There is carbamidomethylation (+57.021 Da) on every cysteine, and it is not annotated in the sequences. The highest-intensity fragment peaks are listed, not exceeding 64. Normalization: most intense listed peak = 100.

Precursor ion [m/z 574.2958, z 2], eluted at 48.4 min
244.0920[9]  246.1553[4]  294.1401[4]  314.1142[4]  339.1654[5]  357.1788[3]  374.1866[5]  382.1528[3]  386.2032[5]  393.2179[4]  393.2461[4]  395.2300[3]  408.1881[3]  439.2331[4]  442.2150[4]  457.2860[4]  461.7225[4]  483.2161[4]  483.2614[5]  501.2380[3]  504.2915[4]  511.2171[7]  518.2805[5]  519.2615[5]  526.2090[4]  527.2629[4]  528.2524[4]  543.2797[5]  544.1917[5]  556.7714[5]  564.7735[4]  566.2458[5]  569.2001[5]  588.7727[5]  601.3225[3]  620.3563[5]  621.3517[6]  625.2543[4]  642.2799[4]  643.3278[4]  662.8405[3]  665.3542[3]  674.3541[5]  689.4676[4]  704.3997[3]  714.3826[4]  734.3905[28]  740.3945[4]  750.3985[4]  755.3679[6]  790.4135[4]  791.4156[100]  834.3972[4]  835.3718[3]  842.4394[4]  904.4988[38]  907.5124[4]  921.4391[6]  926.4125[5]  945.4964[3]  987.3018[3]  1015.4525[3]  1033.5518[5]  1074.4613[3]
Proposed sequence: GGEIGNNLFAR
Conf.: confident
Competing matches: none
Mods: none | Matched intensity: 52% | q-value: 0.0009 | Neutral mass: 1146.577 Da | Peptide ends: one end was not made by the enzyme
Ions assigned:
y2	246.1553
y3	393.2179
y5	620.3563
y6	734.3905
y7	791.4156
y8	904.4988
y9	1033.5518
b3	244.0920
b4	357.1788
b7	642.2799
b8	755.3679
b4-H2O	339.1654
b6-NH3	511.2171
b7-NH3	625.2543

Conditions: Biological source: Flavobacterium johnsoniae. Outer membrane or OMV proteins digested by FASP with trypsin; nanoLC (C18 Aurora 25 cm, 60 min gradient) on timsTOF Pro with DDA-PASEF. Experimental condition: medium: CYE medium. The peptides result from digestion with trypsin. Source instrument: timsTOF Pro.